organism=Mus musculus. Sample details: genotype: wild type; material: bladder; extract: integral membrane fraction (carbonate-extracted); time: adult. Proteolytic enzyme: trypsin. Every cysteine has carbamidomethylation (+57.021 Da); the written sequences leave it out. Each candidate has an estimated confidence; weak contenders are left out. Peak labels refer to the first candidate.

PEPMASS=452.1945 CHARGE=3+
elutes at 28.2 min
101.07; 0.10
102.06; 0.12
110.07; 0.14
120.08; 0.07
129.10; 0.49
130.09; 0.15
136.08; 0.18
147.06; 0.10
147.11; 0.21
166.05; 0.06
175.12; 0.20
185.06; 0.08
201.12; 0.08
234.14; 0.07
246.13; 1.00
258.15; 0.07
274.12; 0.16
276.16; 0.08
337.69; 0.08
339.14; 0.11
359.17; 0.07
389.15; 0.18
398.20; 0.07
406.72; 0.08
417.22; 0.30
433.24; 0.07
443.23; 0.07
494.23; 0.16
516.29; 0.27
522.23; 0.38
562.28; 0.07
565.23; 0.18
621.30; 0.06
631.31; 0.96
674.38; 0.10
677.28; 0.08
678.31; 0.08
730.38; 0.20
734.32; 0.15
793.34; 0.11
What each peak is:
ion	m/z
y1 +K	147.11
y2 +E	276.16
y4 +CQ(+0.98)	565.23
y5 +L	678.31
y6 +D	793.34
b6 2+	339.14
y1-H2O	129.10
y1-NH3	130.09
y2-H2O	258.15
Imm-E	102.06
Imm-H	110.07
Best match: DHHTADLCQ(+0.98)EK
Match confidence: 99%
Molecular formula: C54H83N17O22S | Matched intensity: 24% | Bond coverage: 5 of 10 | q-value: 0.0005 | Source protein: Protein-glutamine gamma-glutamyltransferase 2 (Tgm2, P21981) | Residues: 20-30 | Neutral mass: 1353.562 Da